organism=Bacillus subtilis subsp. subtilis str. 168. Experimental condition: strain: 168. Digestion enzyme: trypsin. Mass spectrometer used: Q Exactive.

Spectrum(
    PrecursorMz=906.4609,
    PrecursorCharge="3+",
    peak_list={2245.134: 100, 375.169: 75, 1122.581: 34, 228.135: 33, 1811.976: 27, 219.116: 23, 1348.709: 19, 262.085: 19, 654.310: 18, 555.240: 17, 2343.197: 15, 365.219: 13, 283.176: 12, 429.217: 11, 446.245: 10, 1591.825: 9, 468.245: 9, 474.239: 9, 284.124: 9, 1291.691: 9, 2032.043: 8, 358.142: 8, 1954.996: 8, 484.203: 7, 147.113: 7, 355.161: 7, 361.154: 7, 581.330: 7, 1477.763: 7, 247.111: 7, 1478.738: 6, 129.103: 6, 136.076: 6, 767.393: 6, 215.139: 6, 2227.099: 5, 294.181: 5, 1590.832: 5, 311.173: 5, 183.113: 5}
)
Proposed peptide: LNM(+15.99)VPDAAEAVIEGPKNEEILSSFK, 0.99
Modifications: oxidation on M3
Precursor mass error: -0.8 ppm
Intensity explained: 66%
Backbone bonds with an ion: 12 of 24
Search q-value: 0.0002
Fragment annotation: 129.103 [y1-H2O] | 147.113 [y1] | 219.116 [int(M(+15.99)V-CO)] | 228.135 [b2] | 247.111 [int(M(+15.99)V)] | 262.085 [int(NM(+15.99))] | 283.176 [int(GPK)] | 284.124 [int(PDA)] | 294.181 [y2] | 311.173 [b3-CH4SO] | 355.161 [int(PDAA)] | 358.142 [b3-NH3] | 361.154 [int(NM(+15.99)V)] | 375.169 [b3] | 446.245 [a4] | 468.245 [y4] | 474.239 [b4] | 484.203 [int(PDAAE)] | 555.240 [int(PDAAEA)] | 581.330 [y5] | 1122.581 [y21²⁺] | 1291.691 [y11] | 1348.709 [y12] | 1477.763 [y13] | 1590.832 [y14] | 1591.825 [y14+i] | 2032.043 [y19] | 2227.099 [y21-NH3] | 2343.197 [y22]